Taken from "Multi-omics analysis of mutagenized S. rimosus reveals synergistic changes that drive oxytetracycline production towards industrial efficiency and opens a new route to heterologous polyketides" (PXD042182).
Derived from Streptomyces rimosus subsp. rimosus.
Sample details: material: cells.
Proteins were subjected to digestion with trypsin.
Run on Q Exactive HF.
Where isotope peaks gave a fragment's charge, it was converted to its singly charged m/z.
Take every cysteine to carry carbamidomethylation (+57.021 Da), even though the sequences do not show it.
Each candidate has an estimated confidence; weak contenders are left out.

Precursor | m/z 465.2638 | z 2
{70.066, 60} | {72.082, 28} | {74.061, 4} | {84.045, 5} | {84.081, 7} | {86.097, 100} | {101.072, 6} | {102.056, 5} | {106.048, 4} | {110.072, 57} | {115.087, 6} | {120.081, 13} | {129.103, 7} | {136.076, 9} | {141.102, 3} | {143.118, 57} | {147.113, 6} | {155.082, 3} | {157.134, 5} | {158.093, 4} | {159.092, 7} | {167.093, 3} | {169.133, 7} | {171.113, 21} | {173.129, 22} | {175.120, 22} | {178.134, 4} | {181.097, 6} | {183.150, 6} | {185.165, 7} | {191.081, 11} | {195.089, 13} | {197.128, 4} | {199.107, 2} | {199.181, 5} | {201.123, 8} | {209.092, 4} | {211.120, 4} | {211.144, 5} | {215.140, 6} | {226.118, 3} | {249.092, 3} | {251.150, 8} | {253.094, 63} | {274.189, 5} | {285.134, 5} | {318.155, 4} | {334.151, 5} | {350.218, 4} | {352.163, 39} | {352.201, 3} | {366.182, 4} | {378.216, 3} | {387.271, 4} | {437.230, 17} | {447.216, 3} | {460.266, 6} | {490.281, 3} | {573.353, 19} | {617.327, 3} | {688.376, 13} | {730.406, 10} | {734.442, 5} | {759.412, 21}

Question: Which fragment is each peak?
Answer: y1 +R at 175.120, y2 +V at 274.189, y3 +W at 460.266, y4 +L at 573.353, y5 +D at 688.376, y6 +A at 759.412, b2 +GL at 171.113, y1-NH3 at 158.093, a2 at 143.118, imm. V at 72.082, imm. L/I at 86.097, imm. W at 159.092

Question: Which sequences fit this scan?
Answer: GLADLWVR (high)